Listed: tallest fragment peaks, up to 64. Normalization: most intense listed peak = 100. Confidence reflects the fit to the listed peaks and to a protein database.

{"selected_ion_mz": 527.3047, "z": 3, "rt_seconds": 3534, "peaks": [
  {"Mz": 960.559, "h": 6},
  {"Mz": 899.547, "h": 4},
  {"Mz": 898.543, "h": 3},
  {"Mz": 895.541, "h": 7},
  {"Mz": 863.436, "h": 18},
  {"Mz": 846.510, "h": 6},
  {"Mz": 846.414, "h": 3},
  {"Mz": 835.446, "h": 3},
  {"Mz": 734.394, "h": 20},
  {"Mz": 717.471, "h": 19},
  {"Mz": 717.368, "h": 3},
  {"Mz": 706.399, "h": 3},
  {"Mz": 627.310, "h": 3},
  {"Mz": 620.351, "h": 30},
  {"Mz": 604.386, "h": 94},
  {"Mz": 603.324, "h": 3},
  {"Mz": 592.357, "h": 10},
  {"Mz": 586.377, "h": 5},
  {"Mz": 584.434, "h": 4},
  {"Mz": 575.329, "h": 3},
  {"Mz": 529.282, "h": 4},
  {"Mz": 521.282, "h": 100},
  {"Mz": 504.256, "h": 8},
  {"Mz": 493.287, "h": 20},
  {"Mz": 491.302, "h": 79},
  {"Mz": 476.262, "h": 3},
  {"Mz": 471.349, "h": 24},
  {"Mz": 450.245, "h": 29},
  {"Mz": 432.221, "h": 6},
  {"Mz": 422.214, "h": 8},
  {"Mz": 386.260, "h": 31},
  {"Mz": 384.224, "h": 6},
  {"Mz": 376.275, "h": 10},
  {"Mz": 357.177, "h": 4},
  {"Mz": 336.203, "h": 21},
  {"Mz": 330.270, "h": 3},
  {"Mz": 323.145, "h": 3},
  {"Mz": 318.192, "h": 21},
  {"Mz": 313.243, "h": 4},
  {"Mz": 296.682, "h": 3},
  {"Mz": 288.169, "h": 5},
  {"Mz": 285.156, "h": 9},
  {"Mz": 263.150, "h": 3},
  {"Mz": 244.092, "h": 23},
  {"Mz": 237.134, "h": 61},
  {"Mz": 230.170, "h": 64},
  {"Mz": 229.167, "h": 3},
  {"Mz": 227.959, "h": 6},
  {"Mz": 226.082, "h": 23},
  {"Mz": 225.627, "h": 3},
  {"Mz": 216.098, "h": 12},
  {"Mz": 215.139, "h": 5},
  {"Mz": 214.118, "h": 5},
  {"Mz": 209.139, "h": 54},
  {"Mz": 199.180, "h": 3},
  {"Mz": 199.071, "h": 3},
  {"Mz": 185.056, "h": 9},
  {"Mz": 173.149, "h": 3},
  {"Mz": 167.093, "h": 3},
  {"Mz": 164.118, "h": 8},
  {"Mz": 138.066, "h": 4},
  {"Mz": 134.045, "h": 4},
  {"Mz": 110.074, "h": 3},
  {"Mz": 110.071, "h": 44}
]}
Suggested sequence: HVVNAVNEILK(+229.16)D [99%]
Share of listed intensity explained: 85%; Backbone bonds with an ion: 10 of 11; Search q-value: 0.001; Source protein: transketolase (Tkt, Q9VHN7); Location: 615-626; Neutral mass: 1578.892 Da; Residues the ladder does not order: H1-V2
Peaks accounted for: 134.05 [y1], 491.30 [y2], 604.39 [y3], 717.47 [y4], 846.51 [y5], 960.56 [y6], 237.13 [b2], 336.20 [b3], 450.25 [b4], 225.63 [b4^2+], 521.28 [b5], 620.35 [b6], 734.39 [b7], 863.44 [b8], 432.22 [b8^2+], 586.38 [y3-H2O], 318.19 [b3-H2O], 504.26 [b5-NH3], 603.32 [b6-NH3], 717.37 [b7-NH3], 846.41 [b8-NH3], 209.14 [a2], 493.29 [a5], 592.36 [a6], 706.40 [a7], 835.45 [a8], 214.12 [VN internal], 216.10 [NE-CO internal], 226.08 [NE-H2O internal], 244.09 [NE internal], 285.16 [VNA internal], 357.18 [NEI internal], 384.22 [VVNA internal], 471.35 [LK(+229.16) internal], 584.43 [ILK(+229.16) internal], 110.07 [H immonium], 230.17 [tag ion]

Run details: Source organism: Drosophila melanogaster. Sample conditions: material: embryos; time: 18-24 h after egg laying; extract: anti-HA immunoprecipitation; mixed conditions: BRWD3-HA IP and Oregon-R control IP, 3 replicates each. The proteins had been digested by trypsin. Instrument = Orbitrap Fusion; fragmentation = HCD.